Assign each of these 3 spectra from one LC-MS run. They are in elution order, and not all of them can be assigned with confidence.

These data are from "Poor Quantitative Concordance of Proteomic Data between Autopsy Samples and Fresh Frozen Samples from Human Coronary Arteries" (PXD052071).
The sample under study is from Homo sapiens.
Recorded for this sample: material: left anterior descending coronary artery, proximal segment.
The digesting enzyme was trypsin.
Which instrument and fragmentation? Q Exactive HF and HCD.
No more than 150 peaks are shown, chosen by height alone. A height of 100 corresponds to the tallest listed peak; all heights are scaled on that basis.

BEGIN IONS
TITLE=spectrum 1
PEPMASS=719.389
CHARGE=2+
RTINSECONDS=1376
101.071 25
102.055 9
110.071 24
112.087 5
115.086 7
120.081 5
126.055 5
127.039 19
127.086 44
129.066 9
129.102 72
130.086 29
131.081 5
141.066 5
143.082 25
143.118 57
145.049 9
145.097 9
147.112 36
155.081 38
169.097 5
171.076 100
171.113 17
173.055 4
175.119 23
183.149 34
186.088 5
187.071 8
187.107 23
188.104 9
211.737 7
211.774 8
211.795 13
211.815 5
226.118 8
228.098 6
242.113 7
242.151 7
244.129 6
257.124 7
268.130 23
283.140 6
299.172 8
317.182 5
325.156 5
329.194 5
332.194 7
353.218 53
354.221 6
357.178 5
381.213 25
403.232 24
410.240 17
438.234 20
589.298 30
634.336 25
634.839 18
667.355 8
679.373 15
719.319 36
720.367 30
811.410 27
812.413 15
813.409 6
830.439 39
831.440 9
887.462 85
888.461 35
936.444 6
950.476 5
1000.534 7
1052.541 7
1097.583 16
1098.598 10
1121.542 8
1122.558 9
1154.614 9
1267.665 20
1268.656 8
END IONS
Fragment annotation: 147.112 (y1), 332.194 (y3), 403.232 (y4), 589.298 (y6), 830.439 (y8), 887.462 (y9), 1000.534 (y10), 1097.583 (y11), 1154.614 (y12), 1267.665 (y13), 634.336 (y13++), 171.113 (b2), 438.234 (b5), 129.102 (y1-H2O), 130.086 (y1-NH3), 143.118 (a2), 410.240 (a5), 257.124 (AGQ internal), 268.130 (P(ox)GP internal), 299.172 (GP(ox)K internal), 381.213 (LP(ox)GP internal), 101.071 (imm Q), 102.055 (imm E), 634.839 (y13++ 13C), 831.440 (y8 13C), 888.461 (y9 13C)
Possible identities:
* GLP(ox)GPIGP(ox)KGEAGQK (fair, 75%)
Precursor neutral mass: 1436.763 Da

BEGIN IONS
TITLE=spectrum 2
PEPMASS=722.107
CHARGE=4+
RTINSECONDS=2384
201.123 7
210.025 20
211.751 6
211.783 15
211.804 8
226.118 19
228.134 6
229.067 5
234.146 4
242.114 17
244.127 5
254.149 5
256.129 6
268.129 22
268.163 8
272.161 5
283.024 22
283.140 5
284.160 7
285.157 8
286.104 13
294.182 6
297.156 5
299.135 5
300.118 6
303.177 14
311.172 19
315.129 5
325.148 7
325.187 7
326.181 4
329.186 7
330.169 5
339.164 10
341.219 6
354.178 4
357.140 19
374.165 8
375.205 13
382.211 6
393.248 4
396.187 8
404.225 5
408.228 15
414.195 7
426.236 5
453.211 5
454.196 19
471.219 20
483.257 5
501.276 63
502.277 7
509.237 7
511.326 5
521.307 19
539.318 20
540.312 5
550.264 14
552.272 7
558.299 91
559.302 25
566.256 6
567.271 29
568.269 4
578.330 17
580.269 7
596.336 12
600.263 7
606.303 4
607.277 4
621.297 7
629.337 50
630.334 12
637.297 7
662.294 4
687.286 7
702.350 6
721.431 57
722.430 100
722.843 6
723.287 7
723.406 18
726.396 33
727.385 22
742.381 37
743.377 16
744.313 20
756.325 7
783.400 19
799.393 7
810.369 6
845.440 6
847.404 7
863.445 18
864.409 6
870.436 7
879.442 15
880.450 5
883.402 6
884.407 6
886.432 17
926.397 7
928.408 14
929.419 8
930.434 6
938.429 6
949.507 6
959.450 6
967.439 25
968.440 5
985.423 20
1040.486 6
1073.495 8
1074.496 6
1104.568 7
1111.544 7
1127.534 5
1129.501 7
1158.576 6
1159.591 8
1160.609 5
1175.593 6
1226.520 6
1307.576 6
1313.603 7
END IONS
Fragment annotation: 303.177 (y3), 404.225 (y4), 501.276 (y5), 558.299 (y6), 629.337 (y7), 726.396 (y8), 783.400 (y9), 870.436 (y10), 1111.544 (y13), 799.393 (y18++), 637.297 (y22+++), 1040.486 (y24++), 272.161 (b3), 329.186 (b4), 426.236 (b5), 539.318 (b6), 596.336 (b7), 863.445 (b10), 1104.568 (b13), 1175.593 (b14), 483.257 (y5-H2O), 847.404 (y19-NH3++), 254.149 (b3-H2O), 311.172 (b4-H2O), 408.228 (b5-H2O), 521.307 (b6-H2O), 578.330 (b7-H2O), 845.440 (b10-H2O), 511.326 (a6), 226.118 (GPA internal), 242.114 (GP(ox)A internal), 256.129 (TGP internal), 268.129 (GPP(ox) internal), 268.163 (GPI internal), 283.140 (GPAG internal), 286.104 (P(ox)GD internal), 299.135 (GP(ox)AG internal), 325.148 (GPP(ox)G internal), 325.187 (GPIG internal), 339.164 (PSGP internal), 357.140 (AP(ox)GD internal), 414.195 (P(ox)GDK internal), 471.219 (P(ox)GDKG internal), 509.237 (PP(ox)GP(ox)AG internal), 600.263 (P(ox)GDKGE internal), 502.277 (y5 13C), 559.302 (y6 13C)
Possible identities:
* GLTGPIGPP(ox)GP(ox)AGAP(ox)GDKGESGPSGPAGPTGAR (tentative, 40%)
* GLTGPIGPP(ox)GP(ox)AGAPGDKGESGPSGP(ox)AGPTGAR (speculative, 10%)
* GLTGPIGPP(ox)GPAGAP(ox)GDKGESGPSGP(ox)AGPTGAR (speculative, 5%)
* GLTGPIGP(ox)P(ox)GPAGAP(ox)GDKGESGPSGPAGPTGAR (speculative, 5%)
Same sequence; the site is what is uncertain.
Precursor neutral mass: 2884.399 Da

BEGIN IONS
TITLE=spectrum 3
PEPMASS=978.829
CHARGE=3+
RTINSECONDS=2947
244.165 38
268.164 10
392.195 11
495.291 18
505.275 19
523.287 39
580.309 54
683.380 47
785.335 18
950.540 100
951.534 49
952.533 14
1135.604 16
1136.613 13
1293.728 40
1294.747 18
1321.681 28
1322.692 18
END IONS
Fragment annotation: 683.380 (y7), 950.540 (y10), 1135.604 (y13), 1321.681 (y15), 523.287 (b6), 580.309 (b7), 392.195 (b5-H2O), 505.275 (b6-H2O), 495.291 (a6), 268.164 (GPI internal), 1136.613 (y13 13C), 1322.692 (y15 13C)
Possible identities:
* GPTGPIGPP(ox)GPAGQP(ox)GDKGEGGAPGLP(ox)GIAGPR (speculative, 30%)
Precursor neutral mass: 2933.465 Da